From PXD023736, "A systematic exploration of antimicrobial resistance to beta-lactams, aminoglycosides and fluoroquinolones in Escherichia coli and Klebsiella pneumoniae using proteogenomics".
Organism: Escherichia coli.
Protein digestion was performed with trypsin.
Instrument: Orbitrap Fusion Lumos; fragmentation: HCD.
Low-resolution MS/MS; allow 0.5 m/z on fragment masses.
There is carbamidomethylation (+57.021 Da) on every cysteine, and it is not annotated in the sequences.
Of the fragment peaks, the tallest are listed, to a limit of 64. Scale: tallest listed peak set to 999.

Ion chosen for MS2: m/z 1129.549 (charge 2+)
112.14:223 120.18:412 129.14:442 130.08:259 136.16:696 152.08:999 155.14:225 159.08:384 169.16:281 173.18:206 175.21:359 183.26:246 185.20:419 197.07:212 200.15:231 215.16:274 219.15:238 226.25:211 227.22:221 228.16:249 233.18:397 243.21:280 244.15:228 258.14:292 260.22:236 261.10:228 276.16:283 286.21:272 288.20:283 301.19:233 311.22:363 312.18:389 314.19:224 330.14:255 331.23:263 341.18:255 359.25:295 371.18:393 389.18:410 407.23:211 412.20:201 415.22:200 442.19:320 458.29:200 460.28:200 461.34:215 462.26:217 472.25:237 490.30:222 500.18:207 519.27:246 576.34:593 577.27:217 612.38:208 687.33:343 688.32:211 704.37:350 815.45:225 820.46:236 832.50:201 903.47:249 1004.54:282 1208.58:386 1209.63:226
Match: GVMTAFMQALGFTAQQGGWEK, probability 90%
PTMs: none
Calculated monoisotopic mass: 2257.0660 Da
Matched intensity: 38%
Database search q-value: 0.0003
Species: Escherichia coli
Observed mass: 2257.083 Da
Residues whose order the peaks leave open: G1-M3, F6-L10, G11-F12, E20-K21
Peak labels: y5 = 576.34 | a2 = 129.14 | imm(F) = 120.18 | b4 = 389.18 | b4-H2O = 371.18 | y11 = 1208.58 | imm(W) = 159.08 | y6 = 704.37 | y6-NH3 = 687.33 | b5-H2O = 442.19 | y2-H2O = 258.14 | y2 = 276.16 | b3 = 288.20 | y9 = 1004.54 | y8 = 903.47 | y4 = 519.27 | a3 = 260.22 | y11 isotope = 1209.63 | y7-NH3 = 815.45 | y5 isotope = 577.27 | y3 = 462.26 | y7 = 832.50 | b5 = 460.28